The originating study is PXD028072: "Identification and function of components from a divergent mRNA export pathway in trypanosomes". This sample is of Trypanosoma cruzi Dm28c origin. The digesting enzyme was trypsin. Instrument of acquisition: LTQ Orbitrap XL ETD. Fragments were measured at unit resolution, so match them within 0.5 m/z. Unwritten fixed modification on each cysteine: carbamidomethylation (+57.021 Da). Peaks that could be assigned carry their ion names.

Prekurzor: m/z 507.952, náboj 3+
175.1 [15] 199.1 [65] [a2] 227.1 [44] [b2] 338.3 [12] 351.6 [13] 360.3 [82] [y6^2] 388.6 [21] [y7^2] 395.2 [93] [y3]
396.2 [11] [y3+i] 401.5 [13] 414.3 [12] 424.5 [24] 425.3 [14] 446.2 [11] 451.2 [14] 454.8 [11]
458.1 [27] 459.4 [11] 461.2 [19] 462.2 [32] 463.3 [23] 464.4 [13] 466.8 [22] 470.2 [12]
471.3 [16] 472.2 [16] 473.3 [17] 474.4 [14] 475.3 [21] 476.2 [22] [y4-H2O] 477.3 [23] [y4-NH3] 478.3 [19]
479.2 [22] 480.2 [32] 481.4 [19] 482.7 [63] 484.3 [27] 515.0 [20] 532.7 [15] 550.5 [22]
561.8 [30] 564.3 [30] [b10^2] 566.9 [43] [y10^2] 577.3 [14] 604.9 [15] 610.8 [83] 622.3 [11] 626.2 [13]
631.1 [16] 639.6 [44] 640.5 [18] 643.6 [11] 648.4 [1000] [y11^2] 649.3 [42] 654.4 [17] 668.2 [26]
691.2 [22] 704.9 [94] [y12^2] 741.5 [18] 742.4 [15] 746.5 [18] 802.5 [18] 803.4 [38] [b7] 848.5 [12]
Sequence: IIYKDLGPQVGYR (prob. 99%)
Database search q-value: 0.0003
Precursor neutral mass: 1520.834 Da
Order not shown by the fragments: K4-L6, P8-V10, G11-R13